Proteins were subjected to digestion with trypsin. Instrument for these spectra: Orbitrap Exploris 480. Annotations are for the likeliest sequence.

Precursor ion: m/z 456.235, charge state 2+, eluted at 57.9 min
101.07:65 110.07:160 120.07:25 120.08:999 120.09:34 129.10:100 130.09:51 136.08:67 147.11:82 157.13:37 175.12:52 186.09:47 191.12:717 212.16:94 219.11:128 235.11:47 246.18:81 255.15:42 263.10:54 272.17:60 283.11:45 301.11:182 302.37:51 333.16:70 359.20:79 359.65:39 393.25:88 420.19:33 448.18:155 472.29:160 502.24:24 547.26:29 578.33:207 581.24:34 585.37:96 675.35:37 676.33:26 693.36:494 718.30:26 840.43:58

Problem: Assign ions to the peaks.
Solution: y1 at 147.11, y2 at 246.18, y3 at 393.25, y5 at 578.33, y6 at 693.36, y7 at 840.43, b2 at 219.11, y1-18 at 129.10, y1-17 at 130.09, y6-18 at 675.35, y6-17 at 676.33, a2 at 191.12, int. GQ at 186.09, int. FD-28 at 235.11, int. FD at 263.10, int. DGQ at 301.11, int. GQF at 333.16, int. FDGQ at 448.18, imm Q at 101.07, imm F at 120.08

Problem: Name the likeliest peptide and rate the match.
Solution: AFDGQFVK
ID confidence: very strong, 99%
Also possible: none

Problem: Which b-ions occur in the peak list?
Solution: b2.

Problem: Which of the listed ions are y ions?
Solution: y1, y2, y3, y5, y6 and y7.

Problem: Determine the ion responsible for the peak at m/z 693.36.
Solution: Peak m/z 693.36 -> y6: the last 6 residues (DGQFVK), charge 1+.

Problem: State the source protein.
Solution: Dipeptidyl aminopeptidase B (DAP2, P18962), residues 811 to 818.